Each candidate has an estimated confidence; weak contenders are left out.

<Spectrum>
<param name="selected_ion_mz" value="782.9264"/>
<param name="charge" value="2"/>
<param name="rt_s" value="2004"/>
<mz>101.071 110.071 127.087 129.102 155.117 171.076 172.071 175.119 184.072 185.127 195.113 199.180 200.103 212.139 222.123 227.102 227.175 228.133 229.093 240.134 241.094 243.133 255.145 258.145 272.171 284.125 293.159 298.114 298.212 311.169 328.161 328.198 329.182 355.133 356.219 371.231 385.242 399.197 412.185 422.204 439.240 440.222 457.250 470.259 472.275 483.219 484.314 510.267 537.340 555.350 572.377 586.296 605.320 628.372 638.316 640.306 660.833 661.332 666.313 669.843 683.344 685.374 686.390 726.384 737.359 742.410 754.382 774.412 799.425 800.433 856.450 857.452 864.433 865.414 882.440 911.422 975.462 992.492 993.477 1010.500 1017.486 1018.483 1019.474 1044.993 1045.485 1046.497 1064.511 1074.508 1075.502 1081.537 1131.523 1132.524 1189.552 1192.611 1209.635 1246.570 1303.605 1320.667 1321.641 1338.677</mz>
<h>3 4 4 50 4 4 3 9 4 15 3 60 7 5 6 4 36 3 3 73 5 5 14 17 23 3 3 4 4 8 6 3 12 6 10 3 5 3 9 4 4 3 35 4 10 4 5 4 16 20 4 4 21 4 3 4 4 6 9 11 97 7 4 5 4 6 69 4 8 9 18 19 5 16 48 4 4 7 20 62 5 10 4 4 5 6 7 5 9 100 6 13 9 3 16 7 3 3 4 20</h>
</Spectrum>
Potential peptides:
1. LIEKAQQAPEGQPR 99%
Chemical formula: C67H113N21O22
Precursor error: +0.9 ppm
Bond coverage: 12 of 13
From protein: Perilipin-4 (PLIN4, Q96Q06)
Location: 1234-1247
Protein's organism: Homo sapiens
Fragment matches: 175.119 = y1, 272.171 = y2, 457.250 = y4, 586.296 = y5, 683.344 = y6, 754.382 = y7, 882.440 = y8, 1010.500 = y9, 1081.537 = y10, 1209.635 = y11, 605.320 = y11++, 1338.677 = y12, 669.843 = y12++, 726.384 = y13++, 227.175 = b2, 356.219 = b3, 484.314 = b4, 555.350 = b5, 255.145 = y2-NH3, 439.240 = y4-H2O, 440.222 = y4-NH3, 666.313 = y6-NH3, 737.359 = y7-NH3, 864.433 = y8-H2O, 865.414 = y8-NH3, 992.492 = y9-H2O, 993.477 = y9-NH3, 1064.511 = y10-NH3, 1192.611 = y11-NH3, 1320.667 = y12-H2O, 1321.641 = y12-NH3, 660.833 = y12-H2O++, 661.332 = y12-NH3++, 537.340 = b5-H2O, 199.180 = a2, 774.412 = precursor-NH3++, 200.103 = AQ internal, 227.102 = PE internal, 240.134 = EK-H2O internal, 243.133 = IE internal, 258.145 = EK internal, 284.125 = PEG internal, 311.169 = EKA-H2O internal, 328.161 = AQQ internal, 328.198 = KAQ internal, 329.182 = EKA internal, 371.231 = IEK internal, 399.197 = AQQA internal, 412.185 = PEGQ internal, 101.071 = imm Q

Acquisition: Sample source (organism): Homo sapiens. Recorded for this sample: material: breast tumour tissue (FFPE) spiked with super-SILAC mix. The sample was digested using trypsin. Dissociation method: HCD.